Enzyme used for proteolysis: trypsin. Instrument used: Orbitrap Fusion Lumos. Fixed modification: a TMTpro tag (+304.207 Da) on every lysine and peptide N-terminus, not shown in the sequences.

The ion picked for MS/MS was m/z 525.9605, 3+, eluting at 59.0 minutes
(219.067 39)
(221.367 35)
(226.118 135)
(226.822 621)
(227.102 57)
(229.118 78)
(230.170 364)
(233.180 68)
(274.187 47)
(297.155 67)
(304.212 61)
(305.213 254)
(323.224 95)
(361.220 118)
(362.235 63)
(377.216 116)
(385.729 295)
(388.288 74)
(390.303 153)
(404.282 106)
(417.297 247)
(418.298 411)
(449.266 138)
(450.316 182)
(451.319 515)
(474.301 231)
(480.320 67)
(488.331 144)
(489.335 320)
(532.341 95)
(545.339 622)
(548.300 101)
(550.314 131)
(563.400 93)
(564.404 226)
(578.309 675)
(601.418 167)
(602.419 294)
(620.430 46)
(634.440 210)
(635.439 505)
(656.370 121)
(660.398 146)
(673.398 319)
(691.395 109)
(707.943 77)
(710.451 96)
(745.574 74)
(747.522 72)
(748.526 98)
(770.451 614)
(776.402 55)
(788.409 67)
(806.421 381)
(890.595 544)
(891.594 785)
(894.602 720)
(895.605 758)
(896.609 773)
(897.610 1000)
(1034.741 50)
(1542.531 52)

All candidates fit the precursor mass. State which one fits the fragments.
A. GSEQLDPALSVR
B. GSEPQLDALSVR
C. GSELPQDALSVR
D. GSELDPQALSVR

The answer is D, GSELDPQALSVR. The b and y ion matches total 7 for A, 7 for B, 8 for C and 12 for D.

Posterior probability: 0.99
What each peak is: 274.19: y2, 297.16: internal PQA, 305.21: whole tag, 361.22: y3, 362.24: b1, 377.22: y7-NH3 2+, 385.73: y7 2+, 449.27: b2, 474.30: y4, 545.34: y5, 550.31: a3, 578.31: b3, 656.37: y6-NH3, 673.40: y6, 691.40: b4, 770.45: y7, 788.41: b5-H2O, 806.42: b5